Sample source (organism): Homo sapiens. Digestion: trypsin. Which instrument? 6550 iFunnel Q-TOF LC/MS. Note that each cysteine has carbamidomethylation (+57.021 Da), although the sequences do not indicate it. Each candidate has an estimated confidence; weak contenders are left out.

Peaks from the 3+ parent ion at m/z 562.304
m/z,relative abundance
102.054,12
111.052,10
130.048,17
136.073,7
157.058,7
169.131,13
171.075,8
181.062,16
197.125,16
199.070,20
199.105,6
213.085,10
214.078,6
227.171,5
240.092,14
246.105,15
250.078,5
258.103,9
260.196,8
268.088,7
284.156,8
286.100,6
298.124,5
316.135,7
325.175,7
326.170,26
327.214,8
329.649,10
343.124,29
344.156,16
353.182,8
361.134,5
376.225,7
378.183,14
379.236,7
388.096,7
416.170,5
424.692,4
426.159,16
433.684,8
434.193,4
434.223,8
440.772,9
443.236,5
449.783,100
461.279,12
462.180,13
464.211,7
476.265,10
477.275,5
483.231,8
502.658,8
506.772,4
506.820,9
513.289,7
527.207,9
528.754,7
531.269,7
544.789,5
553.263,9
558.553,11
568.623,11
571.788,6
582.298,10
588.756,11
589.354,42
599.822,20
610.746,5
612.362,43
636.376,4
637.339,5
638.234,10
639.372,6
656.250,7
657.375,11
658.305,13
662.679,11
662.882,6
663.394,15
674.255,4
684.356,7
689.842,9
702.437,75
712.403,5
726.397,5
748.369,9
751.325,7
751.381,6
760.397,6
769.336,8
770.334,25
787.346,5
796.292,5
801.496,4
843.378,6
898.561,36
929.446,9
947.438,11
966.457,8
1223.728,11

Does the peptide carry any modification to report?
Yes, the peptide has acetylation on the N-terminus.

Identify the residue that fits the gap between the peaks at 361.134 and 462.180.
The gap amounts to 101.046; the matching residue is threonine (T) at residue mass 101.048.

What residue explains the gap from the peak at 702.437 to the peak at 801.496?
For a gap of 99.059, the match is valine (V), with residue mass 99.068.

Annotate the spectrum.
102.054 (a(1)); 130.048 (b(1)); 199.070 (b(2)-H2O); 199.105 (internal TP); 213.085 (internal PD); 246.105 (internal SGT); 260.196 (y(2)); 286.100 (b(3)-H2O); 326.170 (internal PDL); 343.124 (b(4)-H2O); 361.134 (b(4)); 440.772 (y(8)-H2O^2+); 449.783 (y(8)^2+); 462.180 (b(5)); 476.265 (y(4)); 589.354 (y(5)); 612.362 (y(11)^2+); 639.372 (internal PVLLTD); 656.250 (b(7)-H2O); 662.882 (y(12)^2+); 674.255 (b(7)); 702.437 (y(6)); 726.397 (y(14)-NH3^2+); 769.336 (b(8)-H2O); 787.346 (b(8)); 801.496 (y(7)); 898.561 (y(8)); 1223.728 (y(11))

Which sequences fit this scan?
{"[+42.0106]-SSSGTPDLPVLLTDLK": "near certain, 99%"}

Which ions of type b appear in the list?
b1, b4, b5, b7 and b8.

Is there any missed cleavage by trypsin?
No site was missed.

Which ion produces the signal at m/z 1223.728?
The ion at m/z 1223.728 is y(11), corresponding to the last 11 residues (PDLPVLLTDLK), charge 1+.

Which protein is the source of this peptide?
Aldehyde dehydrogenase 1A1 (ALDH1A1, P00352), residues 2 to 17.